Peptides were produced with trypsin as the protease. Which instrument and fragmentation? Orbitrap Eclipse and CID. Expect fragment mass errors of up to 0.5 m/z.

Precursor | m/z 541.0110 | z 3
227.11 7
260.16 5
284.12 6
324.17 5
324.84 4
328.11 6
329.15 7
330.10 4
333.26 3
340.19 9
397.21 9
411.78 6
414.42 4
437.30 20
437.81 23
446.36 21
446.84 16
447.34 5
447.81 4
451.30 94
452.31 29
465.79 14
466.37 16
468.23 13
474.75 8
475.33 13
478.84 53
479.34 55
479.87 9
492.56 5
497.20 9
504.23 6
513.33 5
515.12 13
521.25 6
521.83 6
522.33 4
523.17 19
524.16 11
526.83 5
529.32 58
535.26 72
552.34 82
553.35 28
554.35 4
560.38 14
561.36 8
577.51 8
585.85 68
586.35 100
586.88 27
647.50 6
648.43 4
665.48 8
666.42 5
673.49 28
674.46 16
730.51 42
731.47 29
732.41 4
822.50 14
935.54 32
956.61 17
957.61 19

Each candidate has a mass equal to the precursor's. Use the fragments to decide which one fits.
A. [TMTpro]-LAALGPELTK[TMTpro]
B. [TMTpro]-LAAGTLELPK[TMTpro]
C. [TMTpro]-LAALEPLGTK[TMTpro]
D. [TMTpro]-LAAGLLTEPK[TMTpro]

Candidate A, [TMTpro]-LAALGPELTK[TMTpro].

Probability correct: 99%
Peak identities: y1 = 451.30; y2 = 552.34; y3 = 665.48; y3++ = 333.26; y5++ = 446.36; y6++ = 474.75; b3 = 560.38; b4 = 673.49; b5 = 730.51; b6++ = 414.42; b7 = 956.61; b7++ = 478.84; b9++ = 586.35; y3-H2O = 647.50; y5-H2O++ = 437.30; y6-H2O++ = 465.79; y1 isotope = 452.31; y2 isotope = 553.35; y3 isotope = 666.42; b4 isotope = 674.46